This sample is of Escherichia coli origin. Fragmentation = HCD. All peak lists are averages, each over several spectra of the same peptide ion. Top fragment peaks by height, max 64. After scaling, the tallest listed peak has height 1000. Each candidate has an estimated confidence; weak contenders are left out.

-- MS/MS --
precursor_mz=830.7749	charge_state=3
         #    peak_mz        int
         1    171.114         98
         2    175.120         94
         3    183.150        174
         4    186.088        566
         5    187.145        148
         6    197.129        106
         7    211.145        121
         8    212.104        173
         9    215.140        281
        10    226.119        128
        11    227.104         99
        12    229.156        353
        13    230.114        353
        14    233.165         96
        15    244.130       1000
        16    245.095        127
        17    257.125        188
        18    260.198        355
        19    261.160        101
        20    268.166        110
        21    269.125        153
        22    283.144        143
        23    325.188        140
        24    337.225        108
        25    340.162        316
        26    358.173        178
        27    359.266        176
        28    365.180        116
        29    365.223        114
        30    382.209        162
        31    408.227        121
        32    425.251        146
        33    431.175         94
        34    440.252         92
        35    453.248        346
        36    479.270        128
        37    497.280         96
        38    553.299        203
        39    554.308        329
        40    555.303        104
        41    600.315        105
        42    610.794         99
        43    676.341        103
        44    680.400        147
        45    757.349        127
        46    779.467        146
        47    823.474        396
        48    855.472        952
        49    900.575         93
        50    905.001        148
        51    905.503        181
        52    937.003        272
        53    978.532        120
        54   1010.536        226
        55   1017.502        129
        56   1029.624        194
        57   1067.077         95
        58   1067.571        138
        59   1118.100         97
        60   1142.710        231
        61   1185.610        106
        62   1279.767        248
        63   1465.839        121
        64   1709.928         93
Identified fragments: int. AAT at 244.13, y14++ at 855.47, b3 at 186.09, y14-CH4SO++ at 823.47, y2 at 260.20, b6-H2O at 453.25, b5-H2O at 340.16, y15++ at 937.00, y11 at 1279.77, y10 at 1142.71, y16++ at 1010.54, y9 at 1029.62, b4 at 257.13, y15-CH4SO++ isotope at 905.50, b5 at 358.17, y3 at 359.27, y15-CH4SO++ at 905.00, y17++ isotope at 1067.57, int. AAT-H2O at 226.12, int. HLEV at 479.27, y12 at 1465.84, y16-CH4SO++ at 978.53, b7-H2O at 600.32, y17++ at 1067.08, int. PM(+15.99)W at 431.18, y14 at 1709.93, y8 at 900.58
Likeliest peptide: GGAATLFYPM(+15.99)WHLEVESLLVLK
How sure: firm, 99%
Molecular formula: C118H180N26O31S
Calculated mass: 2489.3029 Da
Backbone bonds with an ion: 13 of 21
From protein: Ribonucleoside-diphosphate reductase 1 subunit alpha (nrdA, P00452)
Protein positions: 299-320